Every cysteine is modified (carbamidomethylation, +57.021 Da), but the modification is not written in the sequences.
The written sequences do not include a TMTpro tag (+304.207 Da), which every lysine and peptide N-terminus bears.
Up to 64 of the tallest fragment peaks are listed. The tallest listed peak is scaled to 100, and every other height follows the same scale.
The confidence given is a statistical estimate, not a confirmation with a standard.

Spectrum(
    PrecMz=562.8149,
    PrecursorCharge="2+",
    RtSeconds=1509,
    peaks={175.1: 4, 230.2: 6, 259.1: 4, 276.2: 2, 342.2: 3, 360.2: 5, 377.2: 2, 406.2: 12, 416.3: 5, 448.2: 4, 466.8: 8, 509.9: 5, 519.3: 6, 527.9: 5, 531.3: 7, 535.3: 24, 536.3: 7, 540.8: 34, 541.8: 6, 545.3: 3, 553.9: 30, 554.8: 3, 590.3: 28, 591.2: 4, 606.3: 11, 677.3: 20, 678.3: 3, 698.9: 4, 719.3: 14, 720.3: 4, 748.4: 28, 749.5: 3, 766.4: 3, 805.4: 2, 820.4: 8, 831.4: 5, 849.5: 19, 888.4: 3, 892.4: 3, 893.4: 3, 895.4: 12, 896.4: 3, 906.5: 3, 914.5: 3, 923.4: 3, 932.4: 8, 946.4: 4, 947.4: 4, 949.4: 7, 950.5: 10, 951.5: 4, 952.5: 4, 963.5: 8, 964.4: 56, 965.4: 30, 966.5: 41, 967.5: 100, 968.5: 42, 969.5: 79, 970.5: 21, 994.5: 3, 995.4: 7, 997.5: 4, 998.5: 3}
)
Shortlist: {"TEAAATTR": "99%"}
Modified residues: only the fixed ones | Chemical formula: C40[13C]7H82N12[15N]2O17 | Precursor mass error: -0.5 ppm | Protein match: Microtubule-associated protein 4 (MAP4, P27816) | Position in protein: 960-967 | Organism: Homo sapiens
Fragment assignments:
ion	m/z
y1	175.1
y2-NH3	259.1
y2	276.2
y3	377.2
b1	406.2
y4	448.2
y5	519.3
b2	535.3
b2 isotope	536.3
parent-H2O^2+	553.9
y6	590.3
y6 isotope	591.2
b3	606.3
b4	677.3
b4 isotope	678.3
y7	719.3
y7 isotope	720.3
b5	748.4
b5 isotope	749.5
b6-H2O	831.4
b6	849.5
b7-H2O	932.4
b7	950.5
b7 isotope	951.5

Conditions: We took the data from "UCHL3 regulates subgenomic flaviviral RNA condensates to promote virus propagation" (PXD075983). Sample origin: Homo sapiens. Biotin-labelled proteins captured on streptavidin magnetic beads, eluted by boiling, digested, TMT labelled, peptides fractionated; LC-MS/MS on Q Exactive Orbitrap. The sample: strain: HEK293; material: streptavidin pulldown of cell lysate; extract: biotinylated proteins (BASU proximity labelling, streptavidin enrichment); mixed conditions: ZIKV sfRNA-BoxB or control RNA motif, Zika virus or mock infection. Digest: trypsin. Acquisition details: instrument Q Exactive HF, fragmentation CID. Fragment masses are of low resolution, good to about 0.5 m/z.